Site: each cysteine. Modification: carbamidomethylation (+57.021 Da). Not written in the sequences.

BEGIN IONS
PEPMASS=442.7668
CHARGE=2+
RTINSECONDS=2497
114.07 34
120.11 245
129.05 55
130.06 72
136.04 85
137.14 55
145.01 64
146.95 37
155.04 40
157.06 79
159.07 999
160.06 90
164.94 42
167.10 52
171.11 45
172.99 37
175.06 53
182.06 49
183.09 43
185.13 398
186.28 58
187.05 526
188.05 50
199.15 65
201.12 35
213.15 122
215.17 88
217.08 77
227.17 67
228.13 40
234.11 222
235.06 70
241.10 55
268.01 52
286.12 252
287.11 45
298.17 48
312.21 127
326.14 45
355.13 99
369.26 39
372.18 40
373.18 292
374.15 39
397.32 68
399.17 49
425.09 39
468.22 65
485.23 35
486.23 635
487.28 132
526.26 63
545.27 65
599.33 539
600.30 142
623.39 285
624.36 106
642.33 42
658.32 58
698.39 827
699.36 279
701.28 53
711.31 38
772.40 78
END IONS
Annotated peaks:
mz,ion
185.13,y1
373.18,y3
486.23,y4
599.33,y5
698.39,y6
187.05,b2
286.12,b3
167.10,y1-H2O
298.17,y2-H2O
355.13,y3-H2O
468.22,y4-H2O
159.07,a2
374.15,y3 M+1
487.28,y4 M+1
600.30,y5 M+1
699.36,y6 M+1
What it could be:
* SVVIIGMR(+10.01) - confident
Modified residues: a heavy SILAC label on R8 | Chemical formula: C32[13C]6H71N7[15N]4O10S | Explained intensity: 61% | Species: Saccharomyces cerevisiae | Measured neutral mass: 883.519 Da | Order taken from the database: S1-V2, G6-M7

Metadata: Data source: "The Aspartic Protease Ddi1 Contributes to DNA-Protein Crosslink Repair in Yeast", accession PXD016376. The sample analysed here came from Saccharomyces cerevisiae. The sample: material: chromatin fraction. The proteins had been digested by trypsin. Fragment spectra were generated by HCD and measured on Orbitrap Fusion. Fragment masses are of low resolution, good to about 0.5 m/z.